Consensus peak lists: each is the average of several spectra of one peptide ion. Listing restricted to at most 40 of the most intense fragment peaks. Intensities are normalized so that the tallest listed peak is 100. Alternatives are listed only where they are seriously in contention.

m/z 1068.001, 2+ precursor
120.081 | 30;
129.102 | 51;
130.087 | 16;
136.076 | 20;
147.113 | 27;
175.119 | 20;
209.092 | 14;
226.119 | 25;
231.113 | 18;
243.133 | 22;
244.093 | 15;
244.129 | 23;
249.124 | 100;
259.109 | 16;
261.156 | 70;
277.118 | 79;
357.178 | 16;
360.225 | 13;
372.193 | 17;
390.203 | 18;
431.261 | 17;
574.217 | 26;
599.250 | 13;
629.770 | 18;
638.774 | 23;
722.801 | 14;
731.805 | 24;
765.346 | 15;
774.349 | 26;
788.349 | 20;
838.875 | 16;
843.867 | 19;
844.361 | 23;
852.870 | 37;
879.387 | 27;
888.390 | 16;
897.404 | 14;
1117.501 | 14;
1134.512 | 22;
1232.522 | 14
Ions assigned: 249.124 [a2], 277.118 [b2], 261.156 [y2], 129.102 [y1-H2O], 120.081 [imm(F)], 147.113 [y1], 244.129 [y2-NH3], 243.133 [internal LE], 136.076 [imm(Y)], 390.203 [b3], 372.193 [b3-H2O], 431.261 [y4], 357.178 [internal LEN], 259.109 [b2-H2O], 130.087 [y1-NH3], 244.093 [internal EN], 897.404 [y8], 360.225 [y3]
Top candidate: EFLENYLLTDEGLEAVNK and a potassium ion in place of a proton (+37.956 Da), position not fixed by the fragments, 0.90
Organism: Escherichia coli

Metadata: Species: Escherichia coli. Ion dissociation was performed by HCD.